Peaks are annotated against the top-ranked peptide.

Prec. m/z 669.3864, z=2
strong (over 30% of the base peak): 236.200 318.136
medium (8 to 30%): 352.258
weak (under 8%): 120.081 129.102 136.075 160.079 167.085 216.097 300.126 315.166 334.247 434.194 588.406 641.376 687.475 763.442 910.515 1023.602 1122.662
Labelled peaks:
| m/z | ion |
|---|---|
| 120.081 | F immonium |
| 216.097 | b2 |
| 315.166 | b3 |
| 763.442 | y7 |
| 910.515 | y8 |
| 1023.602 | y9 |
| 1122.662 | y10 |
Possible sequences:
  SQVLFAVVFTAR: 90%
Monoisotopic mass: 1336.7503 Da
Source protein: ER lumen protein-retaining receptor 1 (KDELR1, P24390)
Species: Homo sapiens
Observed mass: 1336.758 Da
Stretches of unproven order: S1-Q2, A6-R12

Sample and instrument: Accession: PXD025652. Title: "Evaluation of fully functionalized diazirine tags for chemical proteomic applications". Taxon: Homo sapiens. Digestion: trypsin. The instrument was Orbitrap Fusion Lumos, and the fragmentation method was HCD.